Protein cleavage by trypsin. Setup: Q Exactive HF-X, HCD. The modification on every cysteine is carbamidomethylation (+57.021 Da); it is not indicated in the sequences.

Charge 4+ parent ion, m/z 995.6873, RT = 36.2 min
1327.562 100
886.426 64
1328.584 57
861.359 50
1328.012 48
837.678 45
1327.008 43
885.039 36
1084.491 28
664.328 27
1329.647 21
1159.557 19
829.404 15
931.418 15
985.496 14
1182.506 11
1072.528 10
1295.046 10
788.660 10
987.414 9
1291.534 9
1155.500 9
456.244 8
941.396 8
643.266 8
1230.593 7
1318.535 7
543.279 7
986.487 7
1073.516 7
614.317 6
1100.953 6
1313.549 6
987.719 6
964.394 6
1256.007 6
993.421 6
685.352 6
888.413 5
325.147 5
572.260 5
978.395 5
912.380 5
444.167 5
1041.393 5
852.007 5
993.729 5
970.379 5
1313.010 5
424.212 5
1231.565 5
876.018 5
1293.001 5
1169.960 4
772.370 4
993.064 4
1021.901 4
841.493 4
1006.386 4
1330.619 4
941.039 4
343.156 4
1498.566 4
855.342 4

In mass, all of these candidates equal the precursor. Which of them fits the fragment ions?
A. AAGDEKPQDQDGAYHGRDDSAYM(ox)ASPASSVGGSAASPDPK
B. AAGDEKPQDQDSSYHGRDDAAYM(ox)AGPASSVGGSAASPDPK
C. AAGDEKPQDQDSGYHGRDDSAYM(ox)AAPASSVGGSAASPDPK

C

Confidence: 0.99
Peak labels: 886.43 y10 | 861.36 b24+++ | 837.68 b23+++ | 885.04 b25+++ | 1084.49 y23++ | 664.33 y15++ | 1159.56 y13 | 829.40 y9 | 985.50 y11 | 1182.51 b22++ | 1072.53 y12 | 788.66 b22+++ | 1291.53 b24++ | 1155.50 b11 | 456.24 y4 | 643.27 b18+++ | 1230.59 y14 | 1318.54 b25-NH3++ | 543.28 y5 | 614.32 y6 | 1100.95 b21++ | 964.39 b18++ | 1256.01 b23++ | 685.35 y7 | 572.26 b6 | 444.17 b5 | 772.37 y8